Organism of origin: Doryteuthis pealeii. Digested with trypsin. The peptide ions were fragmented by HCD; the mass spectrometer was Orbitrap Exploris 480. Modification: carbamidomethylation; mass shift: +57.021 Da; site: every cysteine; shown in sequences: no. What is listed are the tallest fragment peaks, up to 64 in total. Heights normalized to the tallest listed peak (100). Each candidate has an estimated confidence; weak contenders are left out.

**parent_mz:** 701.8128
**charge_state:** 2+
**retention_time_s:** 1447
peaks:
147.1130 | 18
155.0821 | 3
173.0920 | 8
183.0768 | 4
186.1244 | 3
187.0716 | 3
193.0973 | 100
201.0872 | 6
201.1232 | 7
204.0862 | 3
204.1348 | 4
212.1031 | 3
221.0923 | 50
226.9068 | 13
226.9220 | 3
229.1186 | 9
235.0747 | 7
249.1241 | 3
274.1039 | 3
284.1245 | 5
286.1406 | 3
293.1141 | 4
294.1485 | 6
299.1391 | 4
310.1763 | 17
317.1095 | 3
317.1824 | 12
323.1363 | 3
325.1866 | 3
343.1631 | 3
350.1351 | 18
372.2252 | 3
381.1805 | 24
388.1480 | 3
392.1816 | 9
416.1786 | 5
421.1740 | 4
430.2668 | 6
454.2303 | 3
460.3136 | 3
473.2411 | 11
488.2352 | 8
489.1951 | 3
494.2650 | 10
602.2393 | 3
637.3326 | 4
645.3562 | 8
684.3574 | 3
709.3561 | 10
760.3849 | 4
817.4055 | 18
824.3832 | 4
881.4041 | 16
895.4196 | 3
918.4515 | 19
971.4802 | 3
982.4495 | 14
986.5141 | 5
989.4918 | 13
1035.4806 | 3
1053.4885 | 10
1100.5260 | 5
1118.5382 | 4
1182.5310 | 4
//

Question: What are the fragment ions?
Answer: 147.1130 (y1) | 155.0821 (int. AT-18) | 173.0920 (int. AT) | 183.0768 (int. EA-18) | 193.0973 (a2) | 201.0872 (int. EA) | 201.1232 (int. IS) | 221.0923 (b2) | 235.0747 (int. SM[+15.9949]) | 274.1039 (int. TGD) | 293.1141 (int. YE) | 294.1485 (y2) | 317.1824 (y3-64) | 350.1351 (b3) | 381.1805 (y3) | 388.1480 (int. GDSQ) | 421.1740 (b4) | 430.2668 (y4-64) | 494.2650 (y4) | 645.3562 (y6-64) | 709.3561 (y6) | 760.3849 (y7-64) | 817.4055 (y8-64) | 824.3832 (y7) | 881.4041 (y8) | 918.4515 (y9-64) | 982.4495 (y9) | 989.4918 (y10-64) | 1035.4806 (y10-18) | 1053.4885 (y10) | 1118.5382 (y11-64) | 1182.5310 (y11)

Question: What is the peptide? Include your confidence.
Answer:
- GYEATGDSQISM[+15.9949]K: very high, 99%

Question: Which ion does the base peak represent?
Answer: m/z 193.0973, ion a2, the first 2 residues (GY), charge 1+, minus CO.

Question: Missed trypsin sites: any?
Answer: Missed cleavages: none.

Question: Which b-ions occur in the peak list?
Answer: b2, b3 and b4.

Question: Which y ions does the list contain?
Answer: y1, y2, y3, y4, y6, y7, y8, y9, y10 and y11.